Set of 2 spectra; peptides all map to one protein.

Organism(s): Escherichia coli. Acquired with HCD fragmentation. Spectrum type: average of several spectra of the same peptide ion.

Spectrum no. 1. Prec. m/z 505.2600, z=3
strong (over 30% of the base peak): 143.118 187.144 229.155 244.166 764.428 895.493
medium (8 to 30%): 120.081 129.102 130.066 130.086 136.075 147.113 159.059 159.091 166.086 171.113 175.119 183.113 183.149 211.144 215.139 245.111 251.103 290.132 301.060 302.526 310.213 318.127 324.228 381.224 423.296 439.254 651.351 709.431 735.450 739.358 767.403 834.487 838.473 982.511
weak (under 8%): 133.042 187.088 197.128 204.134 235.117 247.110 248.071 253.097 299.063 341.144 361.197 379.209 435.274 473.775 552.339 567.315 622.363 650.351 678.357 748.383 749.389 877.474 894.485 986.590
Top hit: MWTISC[Carbamidomethyl]LQLHPK (firm)
What each peak is: y1 147.113 | y2 244.166 | y3 381.224 | y5 622.363 | y6 735.450 | y7 895.493 | y8 982.511 | b2 318.127 | y1-H2O 129.102 | y1-NH3 130.086 | a2 290.132 | internal QLH 379.209 | C(cam) immonium 133.042 | W immonium 159.091

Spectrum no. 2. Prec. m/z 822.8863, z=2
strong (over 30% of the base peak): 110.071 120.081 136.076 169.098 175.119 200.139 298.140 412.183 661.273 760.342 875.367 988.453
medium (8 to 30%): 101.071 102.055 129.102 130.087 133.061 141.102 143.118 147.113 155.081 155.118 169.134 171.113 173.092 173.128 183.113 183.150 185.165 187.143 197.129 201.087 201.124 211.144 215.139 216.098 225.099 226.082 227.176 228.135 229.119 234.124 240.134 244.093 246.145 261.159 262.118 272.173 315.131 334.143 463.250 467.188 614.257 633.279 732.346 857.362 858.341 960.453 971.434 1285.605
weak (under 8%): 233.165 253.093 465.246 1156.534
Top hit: NFFDHVDIPAENIN (firm)
What each peak is: y1 133.061 | y2 246.145 | b2 262.118 | b5 661.273 | b6 760.342 | b7 875.367 | b8 988.453 | b10 1156.534 | y2-H2O 228.135 | y2-NH3 229.119 | b7-H2O 857.362 | b7-NH3 858.341 | b8-NH3 971.434 | a2 234.124 | a5 633.279 | a6 732.346 | a8 960.453 | internal PAE 298.140 | internal AEN 315.131 | internal PAEN 412.183 | internal HVDI 465.246 | internal DHVD 467.188 | E immonium 102.055 | H immonium 110.071 | F immonium 120.081

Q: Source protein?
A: Glucosamine-6-phosphate deaminase (nagB, P0A759).

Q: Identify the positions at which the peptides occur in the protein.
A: NFFDHVDIPAENIN (92-105), MWTISCLQLHPK (223-234).

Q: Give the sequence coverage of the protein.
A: Of the 266 residues in the protein, the peptides cover 26, or 10%.